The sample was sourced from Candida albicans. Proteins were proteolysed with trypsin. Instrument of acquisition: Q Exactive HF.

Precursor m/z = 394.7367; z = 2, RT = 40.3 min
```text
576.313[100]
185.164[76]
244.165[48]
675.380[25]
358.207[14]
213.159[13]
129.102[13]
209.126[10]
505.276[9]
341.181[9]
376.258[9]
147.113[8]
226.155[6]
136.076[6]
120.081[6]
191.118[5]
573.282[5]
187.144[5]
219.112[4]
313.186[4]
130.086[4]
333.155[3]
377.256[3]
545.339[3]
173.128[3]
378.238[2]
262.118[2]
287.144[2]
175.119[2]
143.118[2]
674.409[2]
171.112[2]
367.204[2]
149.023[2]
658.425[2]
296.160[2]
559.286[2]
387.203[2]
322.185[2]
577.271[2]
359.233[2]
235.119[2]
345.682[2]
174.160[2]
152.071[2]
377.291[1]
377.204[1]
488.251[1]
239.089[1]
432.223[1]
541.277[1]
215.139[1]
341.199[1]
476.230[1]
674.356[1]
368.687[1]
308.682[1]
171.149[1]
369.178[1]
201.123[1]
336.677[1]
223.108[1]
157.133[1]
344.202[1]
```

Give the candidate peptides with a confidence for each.
LVAFNPK
ID confidence: confident

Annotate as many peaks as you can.
147.113	y1
244.165	y2
358.207	y3
505.276	y4
576.313	y5
675.380	y6
213.159	b2
129.102	y1-H2O
130.086	y1-NH3
226.155	y2-H2O
341.181	y3-NH3
488.251	y4-NH3
559.286	y5-NH3
185.164	a2
143.118	int(VA-CO)
171.112	int(VA)
191.118	int(AF-CO)
219.112	int(AF)
262.118	int(FN)
333.155	int(AFN)
432.223	int(VAFN)
120.081	imm. F